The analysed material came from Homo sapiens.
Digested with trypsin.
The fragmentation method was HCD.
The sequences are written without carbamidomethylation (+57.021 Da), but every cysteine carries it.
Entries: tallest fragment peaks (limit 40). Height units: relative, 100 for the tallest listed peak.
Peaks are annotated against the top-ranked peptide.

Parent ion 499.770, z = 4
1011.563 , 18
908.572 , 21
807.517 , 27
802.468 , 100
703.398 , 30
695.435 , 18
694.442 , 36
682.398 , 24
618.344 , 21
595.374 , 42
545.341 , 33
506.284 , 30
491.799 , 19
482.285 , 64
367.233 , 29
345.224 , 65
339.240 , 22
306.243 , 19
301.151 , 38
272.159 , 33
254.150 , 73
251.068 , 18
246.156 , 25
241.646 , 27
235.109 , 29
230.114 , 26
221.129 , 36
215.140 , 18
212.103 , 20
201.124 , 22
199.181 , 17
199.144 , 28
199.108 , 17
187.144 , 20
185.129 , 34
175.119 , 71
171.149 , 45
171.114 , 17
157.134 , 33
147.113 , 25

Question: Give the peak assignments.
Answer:
y1 +R 175.119
y2 +A 246.156
y3 +V 345.224
y4 +H 482.285
y4++ 241.646
y5 +L 595.374
y6 +V 694.442
y7 +L 807.517
y8 +T 908.572
b2 +TP 199.108
a2 171.114

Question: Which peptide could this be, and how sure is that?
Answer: TPKDFFTNHTLVLHVAR
Reliability: 90%

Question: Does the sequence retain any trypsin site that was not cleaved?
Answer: 1; cleavage was missed after K3.

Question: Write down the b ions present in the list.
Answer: b2.